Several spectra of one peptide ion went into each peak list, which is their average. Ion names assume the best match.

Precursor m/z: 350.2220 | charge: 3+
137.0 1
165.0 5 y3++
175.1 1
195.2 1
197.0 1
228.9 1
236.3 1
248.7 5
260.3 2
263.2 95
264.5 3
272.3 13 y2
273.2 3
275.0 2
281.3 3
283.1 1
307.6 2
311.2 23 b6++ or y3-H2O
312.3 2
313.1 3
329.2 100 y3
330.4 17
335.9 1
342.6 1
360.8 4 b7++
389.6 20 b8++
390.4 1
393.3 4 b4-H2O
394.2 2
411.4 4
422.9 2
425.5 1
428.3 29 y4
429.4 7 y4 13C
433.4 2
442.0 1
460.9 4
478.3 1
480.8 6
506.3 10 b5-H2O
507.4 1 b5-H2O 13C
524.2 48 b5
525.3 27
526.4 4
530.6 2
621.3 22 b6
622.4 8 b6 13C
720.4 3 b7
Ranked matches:
* LPLSLPVGPR (0.99)
Mods: none
Formula: C49H85N13O12
Share of listed intensity explained: 59%
Bonds covered: 4 of 9
Residues whose order the peaks leave open: L1-L5, P9-R10

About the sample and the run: The analysed material came from Gallus gallus. Fragmentation type: CID. Fragment m/z values are accurate only to about 0.5.